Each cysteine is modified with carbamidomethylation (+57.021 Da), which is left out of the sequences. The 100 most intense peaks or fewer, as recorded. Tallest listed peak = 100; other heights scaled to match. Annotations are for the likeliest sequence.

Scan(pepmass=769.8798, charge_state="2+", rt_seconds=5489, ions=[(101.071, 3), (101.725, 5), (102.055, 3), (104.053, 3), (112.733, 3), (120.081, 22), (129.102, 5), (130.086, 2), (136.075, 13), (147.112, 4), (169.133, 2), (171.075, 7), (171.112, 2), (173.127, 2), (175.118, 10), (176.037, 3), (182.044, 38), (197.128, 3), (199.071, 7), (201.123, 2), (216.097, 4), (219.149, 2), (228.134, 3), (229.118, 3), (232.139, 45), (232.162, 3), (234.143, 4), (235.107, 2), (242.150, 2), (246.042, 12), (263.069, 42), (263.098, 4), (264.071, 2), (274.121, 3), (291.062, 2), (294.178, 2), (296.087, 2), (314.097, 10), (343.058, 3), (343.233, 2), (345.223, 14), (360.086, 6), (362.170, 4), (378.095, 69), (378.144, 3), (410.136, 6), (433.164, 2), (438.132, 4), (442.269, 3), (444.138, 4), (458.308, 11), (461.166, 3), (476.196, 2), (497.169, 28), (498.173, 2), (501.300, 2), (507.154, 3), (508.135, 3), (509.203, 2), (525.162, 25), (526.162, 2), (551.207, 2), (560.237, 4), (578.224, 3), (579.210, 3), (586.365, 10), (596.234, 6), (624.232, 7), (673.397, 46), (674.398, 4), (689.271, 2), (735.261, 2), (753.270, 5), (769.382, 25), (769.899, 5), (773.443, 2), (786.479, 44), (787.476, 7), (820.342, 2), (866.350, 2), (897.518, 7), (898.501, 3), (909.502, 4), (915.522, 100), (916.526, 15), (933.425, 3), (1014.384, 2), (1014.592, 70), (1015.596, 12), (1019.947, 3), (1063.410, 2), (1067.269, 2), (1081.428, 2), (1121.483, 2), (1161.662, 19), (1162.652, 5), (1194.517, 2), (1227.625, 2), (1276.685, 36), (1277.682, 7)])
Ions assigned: y1 +R = 175.12; y2 +G = 232.14; y3 +I = 345.22; y4 +L = 458.31; y5 +Q = 586.37; y6 +S = 673.40; y7 +L = 786.48; y8 +E = 915.52; y9 +V = 1014.59; y10 +F = 1161.66; y11 +D = 1276.69; b2 +DM(+15.99) = 263.07; b3 +D = 378.10; b4 +F = 525.16; b5 +V = 624.23; b6 +E = 753.27; b7 +L = 866.35; y8-H2O = 897.52; y8-NH3 = 898.50; b2-CH4SO = 199.07; b3-CH4SO = 314.10; b3-H2O = 360.09; b4-CH4SO = 461.17; b4-H2O = 507.15; b5-CH4SO = 560.24; b6-CH4SO = 689.27; b6-H2O = 735.26; a4 = 497.17; a5 = 596.23; int(IG) = 171.11; int(LS-CO) = 173.13; int(LS) = 201.12; int(SQ) = 216.10; int(VE) = 229.12; int(QL) = 242.15; int(DFV) = 362.17; int(M(+15.99)DF) = 410.14; int(M(+15.99)DFV) = 509.20; immonium Q = 101.07; immonium E = 102.06; immonium M = 104.05; immonium F = 120.08; b2 M+1 = 264.07; a4 M+1 = 498.17; b4 M+1 = 526.16; y6 M+1 = 674.40; y7 M+1 = 787.48; y8 M+1 = 916.53; y9 M+1 = 1015.60; y11 M+1 = 1277.68
Sequence: DM(+15.99)DFVELSQLIGR
Confidence: 99%
Other contenders: n/a
Chemical formula: C66H107N17O23S; Precursor error: +0.3 ppm; Explained intensity: 77%; Bonds covered: 11 of 12; Precursor neutral mass: 1537.745 Da

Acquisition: The sample analysed here came from Marchantia polymorpha. The sample: run type: fraction series; material: thallus with rhizoids; pooled conditions: Tak-1, Tak-2, Mpfer-1, Mpmri-1; extract: strong cation exchange fractionation; fraction: SCX fraction 6. Peptides were produced with trypsin as the protease. Data were collected with HCD fragmentation on Q Exactive Plus.